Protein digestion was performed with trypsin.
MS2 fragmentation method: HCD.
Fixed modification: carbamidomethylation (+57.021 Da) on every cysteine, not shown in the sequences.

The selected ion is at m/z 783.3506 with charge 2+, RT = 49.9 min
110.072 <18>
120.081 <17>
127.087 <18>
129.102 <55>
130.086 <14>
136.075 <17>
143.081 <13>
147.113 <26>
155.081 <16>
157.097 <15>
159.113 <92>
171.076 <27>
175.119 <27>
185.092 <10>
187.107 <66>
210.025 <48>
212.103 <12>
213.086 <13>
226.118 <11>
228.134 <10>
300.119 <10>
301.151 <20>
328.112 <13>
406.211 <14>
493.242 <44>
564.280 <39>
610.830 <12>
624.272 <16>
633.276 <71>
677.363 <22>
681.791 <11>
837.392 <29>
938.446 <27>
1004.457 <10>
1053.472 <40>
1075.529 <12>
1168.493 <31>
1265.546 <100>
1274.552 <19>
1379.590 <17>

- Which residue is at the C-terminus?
  K = lysine.

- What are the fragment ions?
  129.102 y1-H2O
130.086 y1-NH3
147.113 y1
159.113 a2
185.092 internal-PN[+0.9840]-CO
187.107 b2
212.103 internal-NP
213.086 internal-PN[+0.9840]
301.151 b3
328.112 internal-PN[+0.9840]D
406.211 y3
493.242 y4
564.280 y5
624.272 y11-H2O 2+
633.276 y11 2+
677.363 y6
681.791 y12-NH3 2+
837.392 y7
938.446 y8
1053.472 y9
1168.493 y10
1265.546 y11
1379.590 y12

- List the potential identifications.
  SVNPN[+0.9840]DTCLASCVK
Confidence: very strong, 99%
Other candidates: none